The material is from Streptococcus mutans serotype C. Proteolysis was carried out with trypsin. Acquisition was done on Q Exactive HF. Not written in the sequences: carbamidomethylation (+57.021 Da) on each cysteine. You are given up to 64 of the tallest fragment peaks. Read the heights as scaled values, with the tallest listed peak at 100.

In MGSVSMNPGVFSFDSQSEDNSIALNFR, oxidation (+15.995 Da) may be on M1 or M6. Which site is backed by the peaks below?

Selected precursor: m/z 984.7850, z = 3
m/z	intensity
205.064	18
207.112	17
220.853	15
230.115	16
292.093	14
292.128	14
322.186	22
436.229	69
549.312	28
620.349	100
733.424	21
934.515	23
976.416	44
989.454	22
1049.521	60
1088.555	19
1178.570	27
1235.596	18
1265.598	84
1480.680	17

Site: M1. Peptide: M(+15.99)GSVSMNPGVFSFDSQSEDNSIALNFR. The observation of b2 at 205.064 and b3 at 292.093 is consistent with M1 and inconsistent with M6.

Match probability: 85%
Fragment annotation: y5 620.349; y11 1265.598; y3 436.229; y9 1049.521; b10 976.416; y4 549.312; y10 1178.570; y8 934.515; y2 322.186; y6 733.424; b2 205.064; y13 1480.680; b3 292.093